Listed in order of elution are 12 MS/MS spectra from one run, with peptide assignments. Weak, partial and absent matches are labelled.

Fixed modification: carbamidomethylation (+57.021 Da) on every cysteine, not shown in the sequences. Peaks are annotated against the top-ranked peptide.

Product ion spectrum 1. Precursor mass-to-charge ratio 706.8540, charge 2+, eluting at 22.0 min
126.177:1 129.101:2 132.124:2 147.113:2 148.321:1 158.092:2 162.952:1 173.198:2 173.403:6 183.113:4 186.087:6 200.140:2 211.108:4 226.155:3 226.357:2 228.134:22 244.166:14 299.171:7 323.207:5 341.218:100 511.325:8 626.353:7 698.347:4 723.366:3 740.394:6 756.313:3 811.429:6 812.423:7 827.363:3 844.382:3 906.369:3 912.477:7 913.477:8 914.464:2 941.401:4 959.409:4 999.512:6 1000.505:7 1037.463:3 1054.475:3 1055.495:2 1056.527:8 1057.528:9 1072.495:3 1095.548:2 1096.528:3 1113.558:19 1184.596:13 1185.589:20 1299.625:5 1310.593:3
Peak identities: none made
Sequences that fit: not identified

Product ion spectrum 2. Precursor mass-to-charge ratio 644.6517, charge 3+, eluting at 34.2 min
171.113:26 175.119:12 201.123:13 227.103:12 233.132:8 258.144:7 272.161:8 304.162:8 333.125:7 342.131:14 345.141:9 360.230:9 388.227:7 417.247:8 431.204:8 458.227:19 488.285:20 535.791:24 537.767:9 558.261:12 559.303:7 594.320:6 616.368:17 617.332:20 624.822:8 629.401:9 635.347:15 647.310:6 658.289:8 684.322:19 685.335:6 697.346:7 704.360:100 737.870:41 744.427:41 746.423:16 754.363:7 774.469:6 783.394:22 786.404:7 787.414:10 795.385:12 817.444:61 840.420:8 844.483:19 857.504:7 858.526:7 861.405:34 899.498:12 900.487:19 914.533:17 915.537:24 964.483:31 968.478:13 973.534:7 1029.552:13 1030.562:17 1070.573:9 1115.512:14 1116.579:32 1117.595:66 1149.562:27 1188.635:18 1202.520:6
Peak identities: [(175.119, "y1 +R"), (304.162, "y2 +E"), (417.247, "y3 +I"), (488.285, "y4 +A"), (617.332, "y5 +E"), (704.360, "y6 +S"), (817.444, "y7 +I"), (964.483, "y8 +M[Oxidation]"), (1149.562, "y10 +GQ"), (624.822, "y11^2+ +V"), (737.870, "y13^2+ +PE"), (795.385, "y14^2+ +D"), (201.123, "b2 +IS"), (272.161, "b3 +A"), (458.227, "b5 +AD"), (684.322, "b7 +PE"), (783.394, "b8 +V"), (840.420, "b9 +G"), (968.478, "b10 +Q"), (1115.512, "b11 +M[Oxidation]"), (900.487, "y8-64"), (537.767, "y9-18^2+"), (227.103, "internal-PE"), (333.125, "internal-GQM[Oxidation]"), (342.131, "internal-DPE"), (345.141, "internal-SAAD"), (658.289, "internal-PEVGQM[Oxidation]")]
Sequences that fit:
- ISAADPEVGQM[Oxidation]ISEAIER	99%
Mods: oxidation on M11
Matched intensity: 50%
Backbone bonds with an ion: 15 of 17

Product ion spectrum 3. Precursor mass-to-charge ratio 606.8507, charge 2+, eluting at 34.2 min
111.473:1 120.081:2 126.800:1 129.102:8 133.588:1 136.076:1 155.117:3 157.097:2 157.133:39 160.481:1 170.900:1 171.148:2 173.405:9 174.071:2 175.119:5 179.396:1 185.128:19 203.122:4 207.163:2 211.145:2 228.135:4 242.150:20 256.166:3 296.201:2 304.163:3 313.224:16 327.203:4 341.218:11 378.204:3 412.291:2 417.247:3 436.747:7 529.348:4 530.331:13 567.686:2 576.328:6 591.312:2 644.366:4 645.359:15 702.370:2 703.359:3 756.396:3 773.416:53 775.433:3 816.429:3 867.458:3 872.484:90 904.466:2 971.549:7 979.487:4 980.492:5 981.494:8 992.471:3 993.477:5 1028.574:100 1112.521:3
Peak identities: [(175.119, "y1 +R"), (304.163, "y2 +Q[Deamidated]"), (417.247, "y3 +I"), (530.331, "y4 +L"), (645.359, "y5 +D"), (773.416, "y6 +Q"), (872.484, "y7 +V"), (436.747, "y7^2+"), (971.549, "y8 +V"), (1028.574, "y9 +G"), (185.128, "b2 +AI"), (242.150, "b3 +G"), (341.218, "b4 +V"), (756.396, "y6-17"), (378.204, "y6-18^2+"), (157.133, "a2"), (313.224, "a4"), (129.102, "internal-GV-28"), (157.097, "internal-GV"), (228.135, "internal-VQ"), (256.166, "internal-GVV"), (327.203, "internal-VVQ")]
Sequences that fit:
- AIGVVQDLIQ[Deamidated]R	99%
Mods: deamidation on Q10
Matched intensity: 81%
Backbone bonds with an ion: 9 of 10

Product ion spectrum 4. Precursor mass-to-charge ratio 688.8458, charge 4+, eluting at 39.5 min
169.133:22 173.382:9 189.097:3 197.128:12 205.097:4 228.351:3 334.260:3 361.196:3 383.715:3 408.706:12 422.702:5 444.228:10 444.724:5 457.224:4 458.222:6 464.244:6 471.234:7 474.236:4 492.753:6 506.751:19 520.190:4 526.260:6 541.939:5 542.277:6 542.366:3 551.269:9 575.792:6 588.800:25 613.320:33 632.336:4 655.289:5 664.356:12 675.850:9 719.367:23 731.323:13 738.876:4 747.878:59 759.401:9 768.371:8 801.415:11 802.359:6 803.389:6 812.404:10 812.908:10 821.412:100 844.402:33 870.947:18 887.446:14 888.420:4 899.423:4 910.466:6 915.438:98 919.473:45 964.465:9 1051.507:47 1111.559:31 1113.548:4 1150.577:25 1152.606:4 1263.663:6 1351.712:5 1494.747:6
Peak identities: [(551.269, "y5"), (664.356, "y6 +L"), (801.415, "y7 +H"), (1051.507, "y9 +SY"), (526.260, "y9^2+"), (1150.577, "y10 +V"), (575.792, "y10^2+"), (1263.663, "y11 +L"), (632.336, "y11^2+"), (675.850, "y12^2+ +S"), (719.367, "y13^2+ +S"), (1494.747, "y14 +G"), (747.878, "y14^2+"), (821.412, "y15^2+ +F"), (870.947, "y16^2+ +V"), (919.473, "y17^2+ +P"), (613.320, "y17^3+"), (731.323, "b5"), (844.402, "b6 +L"), (422.702, "b6^2+"), (915.438, "b7 +A"), (458.222, "b7^2+"), (506.751, "b8^2+ +P"), (1111.559, "b9 +V"), (738.876, "y14-18^2+"), (812.404, "y15-18^2+"), (812.908, "y15-17^2+"), (910.466, "y17-18^2+"), (887.446, "a7"), (169.133, "internal-PV-28"), (197.128, "internal-PV"), (205.097, "internal-FG")]
Sequences that fit:
- FLHDW[Dioxidation]LAPVFGSSLVSYHLSSTEK	85%
- other	15%
Mods: dioxidation on W5
Matched intensity: 79%
Backbone bonds with an ion: 14 of 23

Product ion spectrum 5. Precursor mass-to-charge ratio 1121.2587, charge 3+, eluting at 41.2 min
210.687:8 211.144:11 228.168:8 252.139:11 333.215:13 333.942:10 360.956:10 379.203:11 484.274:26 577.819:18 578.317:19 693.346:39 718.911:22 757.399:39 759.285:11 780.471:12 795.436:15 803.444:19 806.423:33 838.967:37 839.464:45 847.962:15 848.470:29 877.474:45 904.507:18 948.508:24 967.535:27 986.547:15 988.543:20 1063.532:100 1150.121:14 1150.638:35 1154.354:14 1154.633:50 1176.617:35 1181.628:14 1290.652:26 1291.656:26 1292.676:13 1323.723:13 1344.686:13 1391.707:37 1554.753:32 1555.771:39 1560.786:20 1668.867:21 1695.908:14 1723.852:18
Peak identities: [(333.215, "y3 +SVK"), (578.317, "y6 +GST"), (693.346, "y7 +N[Deamidated]"), (806.423, "y8 +L"), (877.474, "y9 +A"), (948.508, "y10 +A"), (1063.532, "y11 +N[Deamidated]"), (1176.617, "y12 +I"), (1290.652, "y13 +N"), (1391.707, "y14 +T"), (1554.753, "y15 +Y"), (1291.656, "y25^2+"), (780.471, "b8"), (1154.633, "b11 +PNY"), (577.819, "b11^2+"), (847.962, "b17^2+"), (904.507, "b18^2+ +I"), (1150.121, "b22^2+"), (803.444, "b16-18^2+"), (838.967, "b17-18^2+"), (839.464, "b17-17^2+"), (848.470, "b17^2+ iso1")]
Sequences that fit:
- LIARPAGTPNYPALSTAIYTNIN[Deamidated]AALN[Deamidated]GSTSVK	90%
Mods: deamidation on N23 and deamidation on N27
Matched intensity: 60%
Backbone bonds with an ion: 14 of 32

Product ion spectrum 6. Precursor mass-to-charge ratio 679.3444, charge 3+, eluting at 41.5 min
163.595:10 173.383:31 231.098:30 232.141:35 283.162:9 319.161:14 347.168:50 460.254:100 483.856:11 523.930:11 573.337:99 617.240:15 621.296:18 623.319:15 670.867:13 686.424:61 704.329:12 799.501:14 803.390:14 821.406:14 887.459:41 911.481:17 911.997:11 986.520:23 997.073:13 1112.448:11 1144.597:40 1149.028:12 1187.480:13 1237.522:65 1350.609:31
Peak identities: [(232.141, "y2 +GR"), (347.168, "y3 +N[Deamidated]"), (460.254, "y4 +L"), (573.337, "y5 +I"), (686.424, "y6 +L"), (799.501, "y7 +L"), (621.296, "b6"), (821.406, "b8 +TV"), (1237.522, "b12"), (1350.609, "b13 +L"), (704.329, "b7-18"), (803.390, "b8-18"), (231.098, "internal-TE")]
Sequences that fit:
- YGGTEITVDGEDLLILN[Deamidated]GR	90%
Mods: deamidation on N17
Matched intensity: 64%
Backbone bonds with an ion: 8 of 18

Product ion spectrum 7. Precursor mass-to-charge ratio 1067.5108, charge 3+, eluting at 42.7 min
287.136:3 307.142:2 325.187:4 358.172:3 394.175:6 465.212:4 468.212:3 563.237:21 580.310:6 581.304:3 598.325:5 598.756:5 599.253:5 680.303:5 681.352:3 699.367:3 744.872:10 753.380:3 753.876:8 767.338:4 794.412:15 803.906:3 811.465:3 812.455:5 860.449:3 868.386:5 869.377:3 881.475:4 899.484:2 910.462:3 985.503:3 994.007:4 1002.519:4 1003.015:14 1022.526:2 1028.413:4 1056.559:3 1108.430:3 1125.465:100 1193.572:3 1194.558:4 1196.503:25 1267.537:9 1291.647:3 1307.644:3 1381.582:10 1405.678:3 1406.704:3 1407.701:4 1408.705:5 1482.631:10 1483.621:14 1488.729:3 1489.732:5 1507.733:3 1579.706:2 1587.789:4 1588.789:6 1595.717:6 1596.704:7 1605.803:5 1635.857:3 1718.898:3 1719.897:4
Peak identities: [(307.142, "y2 +CK"), (394.175, "y3 +S"), (465.212, "y4 +A"), (680.303, "y6 +SQ"), (767.338, "y7 +S"), (868.386, "y8 +T"), (1028.413, "y9 +C"), (1125.465, "y10 +P"), (563.237, "y10^2+"), (1196.503, "y11 +A"), (598.756, "y11^2+"), (1267.537, "y12 +A"), (1381.582, "y13 +N"), (1482.631, "y14 +T"), (1595.717, "y15 +I"), (598.325, "b6"), (699.367, "b7 +T"), (812.455, "b8 +L"), (899.484, "b9 +S"), (1291.647, "b13"), (1605.803, "b16 +NTV"), (1718.898, "b17 +I"), (1108.430, "y10-17"), (468.212, "b5-17"), (580.310, "b6-18"), (681.352, "b7-18"), (881.475, "b9-18"), (1488.729, "b15-18"), (1587.789, "b16-18"), (1588.789, "b16-17"), (287.136, "internal-TNA"), (358.172, "internal-TNAA"), (599.253, "y11^2+ iso1"), (1483.621, "y14 iso1"), (1489.732, "b15-18 iso1"), (1719.897, "b17 iso1")]
Sequences that fit:
- Q[Deamidated]AGINITLSSASFNTVITNAAPCTSSQASCK	65%
- QAGIN[Deamidated]ITLSSASFNTVITNAAPCTSSQASCK	30%

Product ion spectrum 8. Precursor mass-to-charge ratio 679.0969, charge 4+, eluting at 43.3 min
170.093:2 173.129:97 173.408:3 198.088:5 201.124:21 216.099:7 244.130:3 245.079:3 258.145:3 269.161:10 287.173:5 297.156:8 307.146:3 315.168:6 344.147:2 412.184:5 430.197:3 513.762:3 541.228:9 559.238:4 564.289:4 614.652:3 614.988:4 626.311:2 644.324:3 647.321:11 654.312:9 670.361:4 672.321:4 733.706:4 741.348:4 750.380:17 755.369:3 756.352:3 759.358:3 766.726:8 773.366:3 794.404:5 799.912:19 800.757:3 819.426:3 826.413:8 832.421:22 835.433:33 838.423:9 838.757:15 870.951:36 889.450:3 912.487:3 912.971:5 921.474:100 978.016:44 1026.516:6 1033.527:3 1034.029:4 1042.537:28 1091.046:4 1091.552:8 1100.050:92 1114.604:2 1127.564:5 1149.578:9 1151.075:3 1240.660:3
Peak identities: [(307.146, "y2 +CK"), (647.321, "y6"), (889.450, "y8 +NK"), (297.156, "y8^3+"), (1026.516, "y9 +H"), (513.762, "y9^2+"), (1127.564, "y10 +T"), (564.289, "y10^2+"), (1240.660, "y11 +L"), (670.361, "y12^2+ +V"), (750.380, "y13^2+ +C"), (799.912, "y14^2+ +V"), (835.433, "y15^2+ +A"), (870.951, "y16^2+ +A"), (921.474, "y17^2+ +T"), (614.652, "y17^3+"), (978.016, "y18^2+ +I"), (1042.537, "y19^2+ +E"), (1100.050, "y20^2+ +N[Deamidated]"), (733.706, "y20^3+"), (1149.578, "y21^2+ +V"), (766.726, "y21^3+"), (838.423, "y24^3+ +GGT"), (201.124, "b2 +SI"), (258.145, "b3 +G"), (315.168, "b4 +G"), (759.358, "b8"), (912.971, "b18^2+"), (1034.029, "b20^2+ +NK"), (1033.527, "y19-18^2+"), (1091.046, "y20-18^2+"), (741.348, "b8-18"), (173.129, "a2"), (287.173, "a4"), (198.088, "internal-GGT-18"), (216.099, "internal-GGT"), (244.130, "internal-TAA"), (245.079, "internal-N[Deamidated]E"), (344.147, "internal-VN[Deamidated]E"), (614.988, "y17^3+ iso1"), (838.757, "y24^3+ iso1"), (1091.552, "y20-18^2+ iso1")]
Sequences that fit:
- SIGGTVN[Deamidated]EITAAVCVLTHNKPGSVCK	99%
Mods: deamidation on N7
Matched intensity: 85%
Backbone bonds with an ion: 19 of 25

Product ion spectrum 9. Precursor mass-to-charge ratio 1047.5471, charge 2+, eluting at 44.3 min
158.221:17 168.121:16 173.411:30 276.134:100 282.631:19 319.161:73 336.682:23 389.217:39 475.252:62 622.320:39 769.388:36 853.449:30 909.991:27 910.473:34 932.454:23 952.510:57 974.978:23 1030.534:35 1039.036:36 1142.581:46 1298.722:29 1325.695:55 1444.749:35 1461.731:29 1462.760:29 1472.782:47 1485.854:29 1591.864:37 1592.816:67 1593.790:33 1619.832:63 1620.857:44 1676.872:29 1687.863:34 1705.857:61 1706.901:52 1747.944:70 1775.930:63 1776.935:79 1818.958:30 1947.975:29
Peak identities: [(319.161, "y3 +GN[Deamidated]K"), (475.252, "y5 +GV"), (622.320, "y6 +F"), (769.388, "y7 +F"), (932.454, "y8 +Y"), (1142.581, "y10 +PL"), (1461.731, "y12 +YR"), (1592.816, "y13 +M"), (1705.857, "y14 +L"), (853.449, "y14^2+"), (1818.958, "y15 +I"), (909.991, "y15^2+"), (276.134, "b2 +FQ"), (389.217, "b3 +I"), (952.510, "b7"), (1325.695, "b10 +PLY"), (1472.782, "b11 +F"), (1619.832, "b12 +F"), (1676.872, "b13 +G"), (1775.930, "b14 +V"), (1947.975, "b16 +GN[Deamidated]"), (1444.749, "y12-17"), (1747.944, "a14"), (1039.036, "parent-17^2+"), (1776.935, "b14 iso1")]
Sequences that fit:
- FQILMYRPLYFFGVGN[Deamidated]K	95%
Mods: deamidation on N16
Matched intensity: 72%
Backbone bonds with an ion: 12 of 16

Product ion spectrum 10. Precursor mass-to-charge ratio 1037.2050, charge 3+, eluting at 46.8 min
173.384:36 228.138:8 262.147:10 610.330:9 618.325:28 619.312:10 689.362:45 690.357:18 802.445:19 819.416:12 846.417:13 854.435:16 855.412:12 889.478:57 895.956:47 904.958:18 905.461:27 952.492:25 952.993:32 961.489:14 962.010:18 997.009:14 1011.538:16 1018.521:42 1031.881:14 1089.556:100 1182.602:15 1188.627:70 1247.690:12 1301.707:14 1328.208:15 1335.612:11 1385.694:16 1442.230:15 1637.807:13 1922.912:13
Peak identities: [(618.325, "y5"), (689.362, "y6 +A"), (802.445, "y7 +I"), (889.478, "y8 +S"), (1018.521, "y9 +Q[Deamidated]"), (1089.556, "y10 +A"), (1188.627, "y11 +V"), (1301.707, "y12 +L"), (228.138, "b2 +VQ"), (1182.602, "b10"), (854.435, "b15^2+"), (904.958, "b16^2+ +T"), (961.489, "b17^2+ +L"), (895.956, "b16-18^2+"), (952.492, "b17-18^2+"), (952.993, "b17-17^2+"), (905.461, "b16^2+ iso1")]
Sequences that fit:
- VQLNVEEVRN[Deamidated]PELDATLVAQ[Deamidated]SIADQISR	40%
- VQLN[Deamidated]VEEVRNPELDATLVAQ[Deamidated]SIADQISR	35%
- VQ[Deamidated]LNVEEVRNPELDATLVAQ[Deamidated]SIADQISR	5%
- other	20%

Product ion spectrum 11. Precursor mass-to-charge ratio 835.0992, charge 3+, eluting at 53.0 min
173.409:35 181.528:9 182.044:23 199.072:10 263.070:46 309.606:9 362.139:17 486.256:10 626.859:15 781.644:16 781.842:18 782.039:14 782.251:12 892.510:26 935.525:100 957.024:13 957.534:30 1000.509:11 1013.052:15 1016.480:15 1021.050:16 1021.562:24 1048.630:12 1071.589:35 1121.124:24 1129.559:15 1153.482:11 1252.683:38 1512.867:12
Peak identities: [(935.525, "y7"), (1252.683, "y10 +GFI"), (626.859, "y10^2+"), (1512.867, "y12 +FL"), (892.510, "y15^2+ +LGT"), (957.024, "y16^2+ +Q[Deamidated]"), (1021.050, "y17^2+ +Q"), (1071.589, "y18^2+ +T"), (1121.124, "y19^2+ +V"), (263.070, "b2 +DM[Oxidation]"), (362.139, "b3 +V"), (199.072, "b2-64")]
Sequences that fit:
- DM[Oxidation]VTQQ[Deamidated]LGTFLGFIPHWNIIR	80%
- DM[Oxidation]VTQ[Deamidated]QLGTFLGFIPHWNIIR	10%

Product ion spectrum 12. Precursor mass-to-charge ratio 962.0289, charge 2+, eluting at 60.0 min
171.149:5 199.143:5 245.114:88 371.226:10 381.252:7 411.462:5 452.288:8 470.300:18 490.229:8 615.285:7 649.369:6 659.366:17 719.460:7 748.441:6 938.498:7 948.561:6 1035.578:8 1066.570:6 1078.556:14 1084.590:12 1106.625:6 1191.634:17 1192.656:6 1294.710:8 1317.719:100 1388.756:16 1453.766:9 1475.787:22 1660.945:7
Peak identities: [(245.114, "y2 +PE"), (1453.766, "y14"), (199.143, "b2 +VV"), (470.300, "b5 +TVA"), (1294.710, "b13"), (381.252, "b4-18"), (452.288, "b5-18"), (1066.570, "b11-18"), (1660.945, "b17-18"), (171.149, "a2"), (615.285, "internal-PGIMDT")]
Sequences that fit:
- VVTVAPGIMDTPLLGTLPE	90%
Mods: none
Matched intensity: 38%
Backbone bonds with an ion: 4 of 18

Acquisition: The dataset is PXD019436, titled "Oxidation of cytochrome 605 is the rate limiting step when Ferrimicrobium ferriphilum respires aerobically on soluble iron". Sample source (organism): Ferrimicrobium acidiphilum DSM 19497. The digest was prepared with trypsin. Mass spectrometer Orbitrap Fusion, fragmentation HCD.